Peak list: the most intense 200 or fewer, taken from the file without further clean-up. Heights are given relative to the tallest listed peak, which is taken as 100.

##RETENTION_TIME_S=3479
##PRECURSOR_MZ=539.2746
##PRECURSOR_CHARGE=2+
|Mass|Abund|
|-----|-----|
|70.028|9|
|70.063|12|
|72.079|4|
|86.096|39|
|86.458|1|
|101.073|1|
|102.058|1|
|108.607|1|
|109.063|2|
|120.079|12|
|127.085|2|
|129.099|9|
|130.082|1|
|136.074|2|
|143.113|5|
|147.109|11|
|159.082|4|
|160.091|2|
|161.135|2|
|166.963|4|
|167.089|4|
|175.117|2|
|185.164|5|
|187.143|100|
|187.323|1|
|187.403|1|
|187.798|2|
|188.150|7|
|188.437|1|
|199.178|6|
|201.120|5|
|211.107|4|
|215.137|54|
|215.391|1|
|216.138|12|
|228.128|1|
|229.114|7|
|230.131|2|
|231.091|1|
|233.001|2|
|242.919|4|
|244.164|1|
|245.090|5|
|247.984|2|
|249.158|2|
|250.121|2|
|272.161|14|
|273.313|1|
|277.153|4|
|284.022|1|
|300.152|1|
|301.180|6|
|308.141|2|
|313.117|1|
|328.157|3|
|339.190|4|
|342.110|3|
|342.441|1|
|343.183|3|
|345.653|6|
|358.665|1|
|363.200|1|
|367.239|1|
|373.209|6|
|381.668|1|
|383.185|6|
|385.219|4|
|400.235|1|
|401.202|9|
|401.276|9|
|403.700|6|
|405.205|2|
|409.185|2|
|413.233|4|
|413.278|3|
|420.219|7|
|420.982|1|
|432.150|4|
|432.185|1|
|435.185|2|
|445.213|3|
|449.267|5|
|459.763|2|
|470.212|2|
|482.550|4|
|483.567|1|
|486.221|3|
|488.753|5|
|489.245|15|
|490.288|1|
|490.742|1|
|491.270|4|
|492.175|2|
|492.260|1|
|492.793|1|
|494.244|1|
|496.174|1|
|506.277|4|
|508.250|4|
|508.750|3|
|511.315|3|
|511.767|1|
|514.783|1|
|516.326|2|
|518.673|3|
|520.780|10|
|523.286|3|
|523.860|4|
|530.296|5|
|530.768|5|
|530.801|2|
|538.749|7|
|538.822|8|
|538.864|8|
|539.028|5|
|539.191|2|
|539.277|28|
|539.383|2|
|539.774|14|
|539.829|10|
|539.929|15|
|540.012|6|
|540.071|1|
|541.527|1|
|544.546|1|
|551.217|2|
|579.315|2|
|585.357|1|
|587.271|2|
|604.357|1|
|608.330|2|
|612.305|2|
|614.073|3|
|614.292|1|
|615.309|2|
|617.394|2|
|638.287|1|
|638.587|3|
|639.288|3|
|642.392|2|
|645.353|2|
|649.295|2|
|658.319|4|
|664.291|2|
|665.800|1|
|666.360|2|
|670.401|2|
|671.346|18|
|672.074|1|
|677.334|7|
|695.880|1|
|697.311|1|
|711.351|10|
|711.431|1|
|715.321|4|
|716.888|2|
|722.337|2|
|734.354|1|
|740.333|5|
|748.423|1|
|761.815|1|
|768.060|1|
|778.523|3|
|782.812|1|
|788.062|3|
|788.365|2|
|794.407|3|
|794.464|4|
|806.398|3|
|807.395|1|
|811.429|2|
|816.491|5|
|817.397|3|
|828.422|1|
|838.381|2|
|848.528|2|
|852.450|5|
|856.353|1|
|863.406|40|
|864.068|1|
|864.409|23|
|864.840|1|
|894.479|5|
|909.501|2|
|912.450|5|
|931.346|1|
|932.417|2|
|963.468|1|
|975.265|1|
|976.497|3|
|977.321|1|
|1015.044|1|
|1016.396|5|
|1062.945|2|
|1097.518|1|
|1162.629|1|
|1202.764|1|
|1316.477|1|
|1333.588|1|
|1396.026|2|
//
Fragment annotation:
y2+ +CK	250.121
y3+ +L	363.200
y4+ +G	420.219
y5+ +A	491.270
y6+ +W	677.334
y7+ +E	806.398
y7++	403.700
y8+ +G	863.406
y9+ +L	976.497
y9++	488.753
b2+ +TL	215.137
b3+ +G	272.161
b4+ +E	401.202
b5+ +W	587.271
b6+ +A	658.319
b8+ +GL	828.422
y7-H2O+	788.365
b4-H2O+	383.185
a2+	187.143
a3+	244.164
a4+	373.209
prec-NH3++	530.768
prec++	539.277
immonium L/I	86.096
prec++ iso1	539.774
y7+ iso1	807.395
y8+ iso1	864.409
Potential peptides:
1. TLGEWAGLCK (confidence 99%)
Mass error: +2.0 ppm | Share of listed intensity explained: 42% | Backbone bonds with an ion: 8 of 9 | Residues whose order the peaks leave open: C9-K10

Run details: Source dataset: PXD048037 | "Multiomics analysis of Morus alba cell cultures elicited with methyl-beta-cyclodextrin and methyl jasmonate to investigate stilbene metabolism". Species sampled: Morus alba. Recorded for this sample: material: suspension culture cells; extract: total protein, phenol extraction, tryptic digest. The proteins were cleaved with trypsin. Which instrument and fragmentation? 6550 iFunnel Q-TOF LC/MS and CID.